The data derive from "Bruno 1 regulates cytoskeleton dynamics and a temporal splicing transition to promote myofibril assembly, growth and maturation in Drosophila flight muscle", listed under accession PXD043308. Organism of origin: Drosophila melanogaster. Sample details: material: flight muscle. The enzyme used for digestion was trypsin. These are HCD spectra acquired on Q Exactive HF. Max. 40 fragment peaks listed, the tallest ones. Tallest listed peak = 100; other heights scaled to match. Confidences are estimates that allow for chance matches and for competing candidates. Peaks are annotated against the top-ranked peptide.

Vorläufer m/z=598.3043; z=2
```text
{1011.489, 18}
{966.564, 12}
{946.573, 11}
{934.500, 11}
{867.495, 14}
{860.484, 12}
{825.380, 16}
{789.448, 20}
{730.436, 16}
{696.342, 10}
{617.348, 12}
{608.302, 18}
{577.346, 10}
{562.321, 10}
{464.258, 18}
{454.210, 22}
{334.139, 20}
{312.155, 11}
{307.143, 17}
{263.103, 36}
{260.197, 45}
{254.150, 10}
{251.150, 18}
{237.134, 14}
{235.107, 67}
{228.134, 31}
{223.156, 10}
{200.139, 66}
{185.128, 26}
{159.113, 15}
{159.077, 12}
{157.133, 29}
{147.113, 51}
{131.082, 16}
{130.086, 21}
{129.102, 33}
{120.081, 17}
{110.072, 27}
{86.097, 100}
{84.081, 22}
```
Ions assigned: 147.113 y1 +K, 307.143 y2 +C(cam), 454.210 y3 +F, 696.342 y5 +EI, 825.380 y6 +E, 1011.489 y8 +SV, 185.128 b2 +IA, 129.102 y1-H2O, 130.086 y1-NH3, 254.150 b3-H2O, 157.133 a2, 84.081 imm K-NH3, 86.097 imm L/I, 120.081 imm F
First choice: IASVEEIFC(cam)K
Match confidence: confident, 99%
Chemical formula: C53H86N12O17S
Monoisotopic mass: 1194.5955 Da
Error: -1.2 ppm
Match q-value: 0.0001
Measured neutral mass: 1194.594 Da
Order taken from the database: I1-A2, S3-V4, E6-I7
Probable second peptide in the scan: NIVHILEDIK, charge 2, m/z 597.35; its peaks: 228.134 b2, 260.197 y2, 464.258 b4, 577.346 b5, 617.348 y5, 730.436 y6, 867.495 y7, 934.500 b8, 966.564 y8